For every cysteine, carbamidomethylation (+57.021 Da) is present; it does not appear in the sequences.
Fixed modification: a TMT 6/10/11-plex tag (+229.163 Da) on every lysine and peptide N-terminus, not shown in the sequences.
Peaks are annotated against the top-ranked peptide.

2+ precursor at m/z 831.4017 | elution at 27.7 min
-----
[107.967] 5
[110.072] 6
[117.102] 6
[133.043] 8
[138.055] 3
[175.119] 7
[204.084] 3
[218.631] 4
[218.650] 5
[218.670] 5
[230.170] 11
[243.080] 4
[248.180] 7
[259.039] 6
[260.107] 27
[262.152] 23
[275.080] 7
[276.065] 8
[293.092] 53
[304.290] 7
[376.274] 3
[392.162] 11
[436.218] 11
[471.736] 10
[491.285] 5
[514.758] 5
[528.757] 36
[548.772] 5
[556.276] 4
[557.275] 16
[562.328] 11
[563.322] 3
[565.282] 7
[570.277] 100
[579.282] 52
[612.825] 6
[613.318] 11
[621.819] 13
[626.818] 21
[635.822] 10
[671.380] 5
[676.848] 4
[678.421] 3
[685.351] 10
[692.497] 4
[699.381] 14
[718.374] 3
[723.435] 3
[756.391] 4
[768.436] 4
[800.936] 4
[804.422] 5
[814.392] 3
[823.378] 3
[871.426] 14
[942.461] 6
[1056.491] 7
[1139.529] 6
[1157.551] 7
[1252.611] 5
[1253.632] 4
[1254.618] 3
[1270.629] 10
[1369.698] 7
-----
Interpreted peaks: 293.092 [y2 +CN]; 392.162 [y3 +V]; 491.285 [b2 +FN]; 562.328 [b3 +A]; 699.381 [b4 +H]; 756.391 [b5 +G]; 871.426 [b6 +D]; 436.218 [b6^2]; 942.461 [b7 +A]; 471.736 [b7^2]; 1056.491 [b8 +N]; 528.757 [b8^2]; 1157.551 [b9 +T]; 579.282 [b9^2]; 1270.629 [b10 +I]; 635.822 [b10^2]; 1369.698 [b11 +V]; 685.351 [b11^2]; 275.080 [y2-18]; 276.065 [y2-17]; 1139.529 [b9-18]; 570.277 [b9-18^2]; 1252.611 [b10-18]; 1253.632 [b10-17]; 626.818 [b10-18^2]; 676.848 [b11-17^2]; 671.380 [a4]; 260.107 [internal VC]; 110.072 [imm H]; 133.043 [imm C(cam)]; 230.170 [intact tag]
Ranked matches:
1. FNAHGDANTIVCN (confidence 0.99)
Chemical formula: C67[13C]4H109N20[15N]O23S
Calculated mass: 1660.7830 Da
Mass error: +3.5 ppm
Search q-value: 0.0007
Source protein: Galectin-1 (Lgals1, P11762)
Protein's organism: Rattus norvegicus
Observed mass: 1660.789 Da
Cleavage: one end was not made by the enzyme

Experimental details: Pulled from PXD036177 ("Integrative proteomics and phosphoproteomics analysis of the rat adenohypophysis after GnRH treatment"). Sample origin: Rattus norvegicus. Sample details: material: adenohypophysis; multiplexed conditions: negative control and GnRH (gonadorelin) treated. The peptides come from proteins digested with trypsin. Fragmentation was carried out by HCD, with Q Exactive HF as the instrument.